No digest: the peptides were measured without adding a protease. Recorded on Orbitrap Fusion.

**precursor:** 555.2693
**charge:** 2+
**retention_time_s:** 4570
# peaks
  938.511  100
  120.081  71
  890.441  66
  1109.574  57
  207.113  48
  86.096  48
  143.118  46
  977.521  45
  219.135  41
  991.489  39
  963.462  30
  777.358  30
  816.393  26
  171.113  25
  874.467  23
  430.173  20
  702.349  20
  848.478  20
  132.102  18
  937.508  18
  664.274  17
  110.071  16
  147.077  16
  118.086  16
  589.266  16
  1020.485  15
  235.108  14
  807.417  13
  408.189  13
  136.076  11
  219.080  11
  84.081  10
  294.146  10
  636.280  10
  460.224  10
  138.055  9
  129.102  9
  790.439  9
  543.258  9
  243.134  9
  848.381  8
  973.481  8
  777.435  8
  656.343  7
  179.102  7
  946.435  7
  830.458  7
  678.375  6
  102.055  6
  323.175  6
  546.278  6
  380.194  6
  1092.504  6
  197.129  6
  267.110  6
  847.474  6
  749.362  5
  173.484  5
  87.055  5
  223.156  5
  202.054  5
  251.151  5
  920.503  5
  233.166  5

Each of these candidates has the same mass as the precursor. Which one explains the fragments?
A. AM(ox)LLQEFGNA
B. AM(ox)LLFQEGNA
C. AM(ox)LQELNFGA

AM(ox)LQELNFGA, candidate C.

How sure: very high, 99%
Fragment ions: 86.096: imm(L/I), 87.055: imm(N), 102.055: imm(E), 120.081: imm(F), 147.077: y2, 219.080: b2, 294.146: y3, 408.189: y4, 460.224: b4, 589.266: b5, 702.349: b6, 816.393: b7, 946.435: b8-NH3, 963.462: b8, 1020.485: b9
Further peaks fit a co-eluting peptide: SFYEHIITV/2 at m/z 554.79, with 118.086: y1, 219.135: y2, 235.108: b2, 664.274: b5, 777.358: b6, 874.467: y7, 890.441: b7, 991.489: b8